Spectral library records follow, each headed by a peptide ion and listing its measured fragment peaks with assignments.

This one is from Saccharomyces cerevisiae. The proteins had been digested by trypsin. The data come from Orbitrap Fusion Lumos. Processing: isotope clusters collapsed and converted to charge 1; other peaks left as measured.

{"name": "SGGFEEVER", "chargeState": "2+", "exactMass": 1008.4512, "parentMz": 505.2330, "peak_list": {"183.113": 7,"185.165": 8,"202.082": [19, "b(3)"],"204.135": 6,"205.097": [8, "internal GF"],"226.119": 12,"228.134": 6,"246.157": 6,"249.123": [5, "internal FE-CO"],"258.145": 5,"269.124": 7,"277.119": [7, "internal FE"],"291.167": 18,"299.061": 19,"301.060": 12,"304.162": [20, "y(2)"],"321.156": 23,"350.220": 10,"390.235": 12,"399.705": 54,"403.231": [20, "y(3)"],"404.695": [7, "y(6)^2"],"417.036": 9,"418.996": 11,"435.236": 7,"469.278": 10,"475.263": 12,"489.304": 12,"514.262": [7, "y(4)-H2O"],"532.274": [57, "y(4)"],"556.312": 5,"601.321": 10,"643.307": [16, "y(5)-H2O"],"661.320": [100, "y(5)"],"766.447": 18,"783.332": 9,"798.402": 27,"808.386": [28, "y(6)"],"865.407": [45, "y(7)"],"922.429": [19, "y(8)"]}}
Confidence: 99%

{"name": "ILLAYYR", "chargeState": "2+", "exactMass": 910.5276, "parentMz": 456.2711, "peak_list": {"185.092": 1,"185.129": [2, "internal LA"],"199.181": [39, "a(2)"],"201.124": 1,"206.093": 1,"207.113": 1,"227.176": [19, "b(2)"],"253.130": 1,"254.147": 1,"259.108": 2,"271.173": 2,"276.136": 4,"288.204": 1,"298.213": [1, "internal LLA"],"299.139": [3, "internal YY-CO"],"321.156": [8, "y(2)-NH3"],"327.134": [2, "internal YY"],"338.183": [3, "y(2)"],"343.209": 1,"348.192": [3, "internal LAY"],"434.241": 1,"451.267": 2,"484.220": [5, "y(3)-NH3"],"485.283": 3,"501.246": [12, "y(3)"],"555.257": [2, "y(4)-NH3"],"564.351": 3,"569.378": 1,"572.283": [38, "y(4)"],"598.368": 2,"635.388": 18,"668.341": [3, "y(5)-NH3"],"685.367": [100, "y(5)"],"745.437": 2,"746.419": 5,"763.445": 3,"781.427": [1, "y(6)-NH3"],"783.402": 2,"798.451": [28, "y(6)"],"920.464": 2}}
Confidence: 99%

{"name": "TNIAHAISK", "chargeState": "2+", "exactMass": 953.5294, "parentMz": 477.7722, "peak_list": {"181.061": 5,"183.113": 6,"188.103": [5, "a(2)"],"198.087": [4, "b(2)-H2O"],"199.108": 5,"200.139": 11,"209.103": [21, "internal AH"],"216.087": 8,"216.098": [100, "b(2)"],"216.134": [7, "y(2)-H2O"],"219.117": 9,"222.175": 5,"230.149": 6,"234.145": [28, "y(2)"],"239.656": 5,"246.157": 6,"280.141": [24, "internal AHA"],"284.161": 7,"322.187": [15, "internal IAH"],"324.143": 7,"329.182": [11, "b(3)"],"347.231": [8, "y(3)"],"365.590": 5,"393.226": [25, "internal IAHA"],"409.219": [6, "internal HAIS"],"418.267": [22, "y(4)"],"419.238": 7,"427.248": [9, "y(8)^2"],"480.257": 8,"506.309": 13,"509.286": 8,"555.326": [39, "y(5)"],"608.315": [8, "b(6)"],"626.363": [86, "y(6)"],"636.347": 8,"739.449": [54, "y(7)"],"853.487": [10, "y(8)"],"864.459": 27,"866.008": 6,"937.513": 19}}
Confidence: 99%

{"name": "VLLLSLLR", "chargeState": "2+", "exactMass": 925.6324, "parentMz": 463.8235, "peak_list": {"185.165": [43, "a(2)"],"197.674": 1,"199.181": [7, "internal LL-CO"],"212.558": 1,"213.160": [30, "b(2)"],"227.176": [5, "internal LL"],"249.164": 1,"271.178": [3, "y(2)-NH3"],"288.204": [1, "y(2)"],"296.197": [2, "internal LLS-H2O"],"305.129": 1,"314.207": [2, "internal LLS"],"322.155": 4,"326.244": [4, "b(3)"],"342.018": 2,"343.017": 2,"349.167": 2,"350.149": 1,"350.833": 1,"359.030": 6,"360.030": 9,"361.027": 10,"401.289": [3, "y(3)"],"406.136": 1,"430.091": 3,"431.088": 6,"447.165": 2,"488.320": [35, "y(4)"],"601.404": [48, "y(5)"],"696.477": [3, "y(6)-H2O"],"697.458": [2, "y(6)-NH3"],"714.488": [100, "y(6)"],"793.878": 1,"827.572": [18, "y(7)"]}}
Confidence: 99%

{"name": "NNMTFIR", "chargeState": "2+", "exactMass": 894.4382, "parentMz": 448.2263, "peak_list": {"184.072": 18,"195.040": 11,"201.098": [4, "a(2)"],"212.067": [19, "b(2)-NH3"],"229.093": [26, "b(2)"],"233.165": 6,"249.124": [4, "internal TF"],"250.083": 5,"256.075": 4,"271.177": [9, "y(2)-NH3"],"284.070": 4,"288.203": [17, "y(2)"],"298.086": 4,"302.134": 5,"312.101": 4,"326.081": 15,"343.107": [6, "b(3)-NH3"],"348.167": 4,"360.134": [5, "b(3)"],"362.027": 5,"362.154": 3,"418.246": [4, "y(3)-NH3"],"430.231": 5,"435.272": [55, "y(3)"],"492.293": 4,"518.309": [5, "y(4)-H2O"],"536.320": [100, "y(4)"],"539.794": 3,"629.308": 4,"649.350": [4, "y(5)-H2O"],"667.360": [65, "y(5)"],"677.344": 4,"747.353": 6,"764.377": [15, "y(6)-NH3"],"774.361": 17,"781.404": [16, "y(6)"],"791.386": 21,"843.383": 6,"861.394": 5,"894.582": 4}}
Confidence: 99%